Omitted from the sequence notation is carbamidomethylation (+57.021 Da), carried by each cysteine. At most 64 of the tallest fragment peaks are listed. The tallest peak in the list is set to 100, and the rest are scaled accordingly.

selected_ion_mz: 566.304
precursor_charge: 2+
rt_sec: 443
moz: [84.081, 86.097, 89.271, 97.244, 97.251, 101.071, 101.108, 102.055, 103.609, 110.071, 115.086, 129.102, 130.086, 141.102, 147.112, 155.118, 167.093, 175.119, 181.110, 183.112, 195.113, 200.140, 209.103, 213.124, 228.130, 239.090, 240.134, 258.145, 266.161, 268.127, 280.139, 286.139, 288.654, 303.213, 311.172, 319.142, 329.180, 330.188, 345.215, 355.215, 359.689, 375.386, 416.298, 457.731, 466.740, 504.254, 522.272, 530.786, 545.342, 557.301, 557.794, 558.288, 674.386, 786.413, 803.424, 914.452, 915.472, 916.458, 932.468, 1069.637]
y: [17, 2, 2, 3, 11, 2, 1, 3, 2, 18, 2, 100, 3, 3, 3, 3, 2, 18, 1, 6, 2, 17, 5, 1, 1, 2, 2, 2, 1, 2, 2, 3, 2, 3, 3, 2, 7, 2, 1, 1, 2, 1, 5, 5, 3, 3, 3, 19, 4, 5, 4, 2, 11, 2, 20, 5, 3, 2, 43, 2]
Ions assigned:
- 175.119: y(1)
- 303.213: y(2)
- 416.298: y(3)
- 545.342: y(4)
- 674.386: y(5)
- 803.424: y(6)
- 932.468: y(7)
- 466.740: y(7) 2+
- 530.786: y(8) 2+
- 200.140: b(2)
- 329.180: b(3)
- 914.452: y(7)-H2O
- 457.731: y(7)-H2O 2+
- 522.272: y(8)-NH3 2+
- 183.112: b(2)-NH3
- 311.172: b(3)-H2O
- 557.301: precursor-H2O 2+
- 557.794: precursor-NH3 2+
- 240.134: internal KE-H2O
- 258.145: internal KE
- 84.081: immonium K-NH3
- 86.097: immonium L/I
- 101.108: immonium K
- 102.055: immonium E
Top hit: AKEEEELKR, near certain
Molecular formula: C47H82N14O18; Calculated mass: 1130.5932 Da; Intensity explained: 51%; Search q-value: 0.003; Precursor neutral mass: 1130.593 Da; Order taken from the database: none

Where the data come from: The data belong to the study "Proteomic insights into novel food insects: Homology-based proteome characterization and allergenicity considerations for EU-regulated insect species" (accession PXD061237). Six edible insect species were profiled by nanoflow LC-MS/MS to build homology-based protein databases and detect allergens. The design compares species rather than treatments. Sample details: material: dried whole insect powder. Enzyme: trypsin. The spectra were recorded on Q Exactive HF.